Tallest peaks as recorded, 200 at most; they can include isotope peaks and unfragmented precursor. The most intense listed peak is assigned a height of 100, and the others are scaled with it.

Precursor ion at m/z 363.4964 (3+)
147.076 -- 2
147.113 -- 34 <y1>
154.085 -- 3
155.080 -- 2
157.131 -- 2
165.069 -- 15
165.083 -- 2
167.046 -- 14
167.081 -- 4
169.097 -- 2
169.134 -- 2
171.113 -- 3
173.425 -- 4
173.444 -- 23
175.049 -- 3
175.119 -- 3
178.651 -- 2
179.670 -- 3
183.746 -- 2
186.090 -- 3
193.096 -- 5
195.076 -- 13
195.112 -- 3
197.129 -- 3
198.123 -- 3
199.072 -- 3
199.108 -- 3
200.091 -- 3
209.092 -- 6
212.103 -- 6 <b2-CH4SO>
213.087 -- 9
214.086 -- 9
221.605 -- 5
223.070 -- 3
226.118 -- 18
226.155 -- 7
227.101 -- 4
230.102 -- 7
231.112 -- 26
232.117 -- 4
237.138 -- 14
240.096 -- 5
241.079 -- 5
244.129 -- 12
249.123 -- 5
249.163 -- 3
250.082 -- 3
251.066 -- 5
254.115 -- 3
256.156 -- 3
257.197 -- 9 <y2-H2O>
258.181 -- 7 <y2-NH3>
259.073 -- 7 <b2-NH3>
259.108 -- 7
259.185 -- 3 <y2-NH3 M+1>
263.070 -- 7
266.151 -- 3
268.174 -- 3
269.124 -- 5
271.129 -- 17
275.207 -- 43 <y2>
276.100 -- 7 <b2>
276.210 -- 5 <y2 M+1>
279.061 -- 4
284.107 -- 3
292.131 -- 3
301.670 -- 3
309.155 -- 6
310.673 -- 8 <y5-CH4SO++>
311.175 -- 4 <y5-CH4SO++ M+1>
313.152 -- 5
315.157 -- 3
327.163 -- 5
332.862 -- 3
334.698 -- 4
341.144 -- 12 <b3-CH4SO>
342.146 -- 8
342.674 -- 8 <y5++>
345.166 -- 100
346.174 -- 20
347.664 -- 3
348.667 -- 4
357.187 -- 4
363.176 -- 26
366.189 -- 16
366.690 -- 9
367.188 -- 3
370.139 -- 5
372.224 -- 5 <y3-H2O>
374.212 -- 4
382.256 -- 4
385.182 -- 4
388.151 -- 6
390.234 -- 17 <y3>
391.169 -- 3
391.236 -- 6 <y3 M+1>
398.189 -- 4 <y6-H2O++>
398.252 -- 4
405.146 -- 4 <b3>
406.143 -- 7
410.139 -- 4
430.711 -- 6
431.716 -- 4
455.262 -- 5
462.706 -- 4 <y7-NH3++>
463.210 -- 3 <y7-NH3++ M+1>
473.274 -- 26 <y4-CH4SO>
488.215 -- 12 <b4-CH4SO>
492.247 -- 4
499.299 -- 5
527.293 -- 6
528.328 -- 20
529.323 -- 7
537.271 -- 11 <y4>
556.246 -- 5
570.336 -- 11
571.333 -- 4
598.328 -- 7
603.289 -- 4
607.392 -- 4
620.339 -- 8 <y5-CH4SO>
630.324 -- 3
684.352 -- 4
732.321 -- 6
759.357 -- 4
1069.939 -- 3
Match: M(ox)QEFM(ox)DKK (99%)
PTMs: oxidation on M1 and oxidation on M5; Bond coverage: 6 of 7; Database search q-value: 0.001; Protein: Proline--tRNA ligase 2 (proS2, Q18CD7); Protein positions: 55-62; Species: Clostridioides difficile; Observed mass: 1087.467 Da

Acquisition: Sample organism: Clostridioides difficile 630. The peptides come from proteins digested with trypsin. Measured on Orbitrap Fusion (HCD).